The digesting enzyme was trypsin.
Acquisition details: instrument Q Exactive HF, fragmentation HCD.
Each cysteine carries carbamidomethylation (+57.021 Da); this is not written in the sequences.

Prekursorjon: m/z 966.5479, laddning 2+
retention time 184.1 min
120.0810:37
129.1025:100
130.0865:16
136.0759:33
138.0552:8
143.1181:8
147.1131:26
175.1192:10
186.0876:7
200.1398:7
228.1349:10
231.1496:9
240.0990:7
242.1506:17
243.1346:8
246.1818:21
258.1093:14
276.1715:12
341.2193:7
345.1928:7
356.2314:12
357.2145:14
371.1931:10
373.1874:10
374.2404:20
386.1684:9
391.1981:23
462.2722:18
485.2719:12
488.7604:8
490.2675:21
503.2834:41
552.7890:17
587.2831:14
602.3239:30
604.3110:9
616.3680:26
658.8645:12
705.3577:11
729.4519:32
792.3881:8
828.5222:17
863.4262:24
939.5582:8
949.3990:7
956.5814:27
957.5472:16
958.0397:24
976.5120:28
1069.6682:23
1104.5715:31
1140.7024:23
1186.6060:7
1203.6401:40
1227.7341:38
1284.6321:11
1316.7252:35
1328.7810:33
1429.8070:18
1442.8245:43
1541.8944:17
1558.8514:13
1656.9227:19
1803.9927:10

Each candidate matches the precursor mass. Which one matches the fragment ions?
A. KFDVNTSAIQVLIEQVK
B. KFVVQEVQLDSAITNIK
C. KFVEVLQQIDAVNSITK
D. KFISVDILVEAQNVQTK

Which one? A, KFDVNTSAIQVLIEQVK. The b and y ion matches total 33 for A, 6 for B, 4 for C and 4 for D.

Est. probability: 0.99
Assigned peaks: imm F at 120.08; y1-H2O at 129.10; y1-NH3 at 130.09; y1 at 147.11; internal QV-CO at 200.14; internal QV at 228.13; internal EQ-H2O at 240.10; internal IQ at 242.15; internal IE at 243.13; y2 at 246.18; internal EQ at 258.11; b2 at 276.17; internal IQV at 341.22; y3-H2O at 356.23; y3-NH3 at 357.21; internal IEQ at 371.19; b3-H2O at 373.19; y3 at 374.24; b3 at 391.20; a4 at 462.27; y4-H2O at 485.27; b9(2+) at 488.76; b4 at 490.27; y4 at 503.28; b10(2+) at 552.79; b5-NH3 at 587.28; b11(2+) at 602.32; b5 at 604.31; y5 at 616.37; b12(2+) at 658.86; b6 at 705.36; y6 at 729.45; b7 at 792.39; y7 at 828.52; b8 at 863.43; y8-NH3 at 939.56; y8 at 956.58; prec-H2O(2+) at 957.55; prec-NH3(2+) at 958.04; b9 at 976.51; y9 at 1069.67; b10 at 1104.57; y10 at 1140.70; b11-NH3 at 1186.61; b11 at 1203.64; y11 at 1227.73; b12 at 1316.73; y12 at 1328.78; b13 at 1429.81; y13 at 1442.82; y14 at 1541.89; b14 at 1558.85; y15 at 1656.92; y16 at 1803.99